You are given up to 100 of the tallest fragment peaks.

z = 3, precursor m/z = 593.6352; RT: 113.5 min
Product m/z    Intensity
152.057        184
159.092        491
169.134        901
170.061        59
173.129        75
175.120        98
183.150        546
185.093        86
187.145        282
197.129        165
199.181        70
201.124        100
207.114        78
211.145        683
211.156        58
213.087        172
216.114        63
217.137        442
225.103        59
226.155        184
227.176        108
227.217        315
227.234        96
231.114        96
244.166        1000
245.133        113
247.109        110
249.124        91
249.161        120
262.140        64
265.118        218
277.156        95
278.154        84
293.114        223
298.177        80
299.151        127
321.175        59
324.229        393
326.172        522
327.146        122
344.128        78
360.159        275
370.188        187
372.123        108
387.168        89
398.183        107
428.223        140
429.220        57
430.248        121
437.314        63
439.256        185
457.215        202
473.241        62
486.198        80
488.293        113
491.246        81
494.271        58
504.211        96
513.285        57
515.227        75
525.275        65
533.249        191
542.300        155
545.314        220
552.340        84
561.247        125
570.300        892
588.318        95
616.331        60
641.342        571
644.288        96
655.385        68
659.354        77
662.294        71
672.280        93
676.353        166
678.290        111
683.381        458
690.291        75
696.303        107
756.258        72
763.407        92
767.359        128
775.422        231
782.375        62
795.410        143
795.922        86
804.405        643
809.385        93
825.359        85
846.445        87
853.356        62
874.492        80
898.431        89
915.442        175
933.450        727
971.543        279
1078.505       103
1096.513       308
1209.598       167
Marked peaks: none
Proposed peptides: unidentified
Neutral mass: 1777.884 Da

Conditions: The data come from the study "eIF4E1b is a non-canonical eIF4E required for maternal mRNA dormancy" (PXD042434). The sample material stems from Danio rerio. Digestion: trypsin. Fragmented by HCD.